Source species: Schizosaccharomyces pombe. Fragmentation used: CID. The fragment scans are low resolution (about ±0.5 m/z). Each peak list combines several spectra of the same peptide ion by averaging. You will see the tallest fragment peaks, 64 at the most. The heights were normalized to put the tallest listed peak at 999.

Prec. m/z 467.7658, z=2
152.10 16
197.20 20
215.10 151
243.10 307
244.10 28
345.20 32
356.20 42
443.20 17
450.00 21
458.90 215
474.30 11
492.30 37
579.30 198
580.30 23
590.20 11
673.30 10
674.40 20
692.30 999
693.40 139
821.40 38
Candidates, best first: {"LELSFTPK": "almost certain, 99%"}
PTMs: none; Molecular formula: C44H71N9O13; Residues whose order the peaks leave open: P7-K8
Labelled peaks:
* 215.10 = a2
* 243.10 = b2
* 244.10 = y2
* 345.20 = y3
* 356.20 = b3
* 443.20 = b4
* 458.90 = p-H2O^2
* 474.30 = y4-H2O
* 492.30 = y4
* 579.30 = y5
* 580.30 = y5 13C
* 590.20 = b5
* 673.30 = b6-H2O
* 674.40 = y6-H2O
* 692.30 = y6
* 693.40 = y6 13C
* 821.40 = y7